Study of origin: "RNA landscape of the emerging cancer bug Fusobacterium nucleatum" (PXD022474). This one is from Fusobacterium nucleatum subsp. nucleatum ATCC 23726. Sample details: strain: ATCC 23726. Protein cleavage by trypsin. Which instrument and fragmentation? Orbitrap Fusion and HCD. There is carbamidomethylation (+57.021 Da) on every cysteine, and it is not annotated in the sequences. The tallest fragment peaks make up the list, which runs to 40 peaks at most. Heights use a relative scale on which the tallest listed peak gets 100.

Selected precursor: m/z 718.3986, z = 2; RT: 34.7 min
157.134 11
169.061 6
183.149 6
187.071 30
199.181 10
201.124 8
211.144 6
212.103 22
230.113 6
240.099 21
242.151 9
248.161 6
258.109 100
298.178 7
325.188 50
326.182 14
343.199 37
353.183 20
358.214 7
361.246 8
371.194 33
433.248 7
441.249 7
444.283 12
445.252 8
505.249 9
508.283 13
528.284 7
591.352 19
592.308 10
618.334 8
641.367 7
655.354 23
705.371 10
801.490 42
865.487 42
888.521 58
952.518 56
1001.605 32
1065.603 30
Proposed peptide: EGAIISPIFM[+15.9949]LTK (99%)
Mods: oxidation on M10 | Formula: C66H110N14O19S | Precursor mass error: +2.4 ppm | Bond coverage: 9 of 12 | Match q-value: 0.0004 | Measured neutral mass: 1434.783 Da
Fragment ions: 169.06 = b2-H2O, 183.15 = int PI-CO, 187.07 = b2, 201.12 = int IS, 211.14 = int PI, 230.11 = a3, 240.10 = b3-H2O, 242.15 = int GAI, 248.16 = y2, 258.11 = b3, 298.18 = int ISP, 343.20 = a4, 353.18 = b4-H2O, 358.21 = int PIF, 361.25 = y3, 371.19 = b4, 433.25 = y7++, 444.28 = y4-CH4SO, 505.25 = int PIFM[+15.9949], 508.28 = y4, 591.35 = y5-CH4SO, 618.33 = int PIFM[+15.9949]L, 655.35 = y5, 801.49 = y7-CH4SO, 865.49 = y7, 888.52 = y8-CH4SO, 952.52 = y8, 1001.61 = y9-CH4SO, 1065.60 = y9